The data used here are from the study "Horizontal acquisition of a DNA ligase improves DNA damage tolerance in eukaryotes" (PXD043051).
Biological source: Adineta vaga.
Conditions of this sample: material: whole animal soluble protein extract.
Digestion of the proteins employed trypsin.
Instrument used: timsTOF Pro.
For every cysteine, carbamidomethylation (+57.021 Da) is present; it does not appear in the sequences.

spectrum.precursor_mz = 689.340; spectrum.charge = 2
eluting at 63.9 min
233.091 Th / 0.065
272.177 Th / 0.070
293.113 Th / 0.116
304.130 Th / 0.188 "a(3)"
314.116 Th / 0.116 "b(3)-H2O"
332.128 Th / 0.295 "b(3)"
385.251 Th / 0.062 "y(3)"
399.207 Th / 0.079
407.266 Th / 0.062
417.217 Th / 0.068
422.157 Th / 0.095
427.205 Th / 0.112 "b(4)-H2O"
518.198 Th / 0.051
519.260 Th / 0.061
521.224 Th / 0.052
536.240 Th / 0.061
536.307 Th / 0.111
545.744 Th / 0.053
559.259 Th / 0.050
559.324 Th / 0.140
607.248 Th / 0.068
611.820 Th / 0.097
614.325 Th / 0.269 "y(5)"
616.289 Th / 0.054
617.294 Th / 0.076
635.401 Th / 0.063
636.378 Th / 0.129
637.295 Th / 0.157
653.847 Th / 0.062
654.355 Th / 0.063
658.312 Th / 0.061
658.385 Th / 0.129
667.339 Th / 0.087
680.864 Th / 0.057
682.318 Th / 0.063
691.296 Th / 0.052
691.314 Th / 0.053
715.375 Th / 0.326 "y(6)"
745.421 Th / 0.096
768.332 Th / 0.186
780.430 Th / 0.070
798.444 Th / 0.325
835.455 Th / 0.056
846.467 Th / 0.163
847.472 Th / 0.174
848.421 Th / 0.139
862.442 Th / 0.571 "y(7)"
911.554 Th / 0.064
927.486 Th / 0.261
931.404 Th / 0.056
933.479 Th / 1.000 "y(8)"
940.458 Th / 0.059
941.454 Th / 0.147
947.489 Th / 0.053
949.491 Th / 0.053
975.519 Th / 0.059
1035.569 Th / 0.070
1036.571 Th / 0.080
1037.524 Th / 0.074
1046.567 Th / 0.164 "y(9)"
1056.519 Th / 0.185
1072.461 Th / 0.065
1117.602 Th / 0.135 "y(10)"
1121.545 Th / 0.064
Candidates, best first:
1. EMAIAFTNDIPR - 90%
Matched intensity: 40%
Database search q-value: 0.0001
Observed mass: 1376.665 Da
Order taken from the database: E1-M2, N8-D9, I10-R12
Probably co-isolated: HLDAAEMYGTETSIGEALR/3 at m/z 688.66, with b(6) 637.295, y(6) 658.385, y(7) 745.421, b(7) 768.332, y(8) 846.467, b(8) 931.404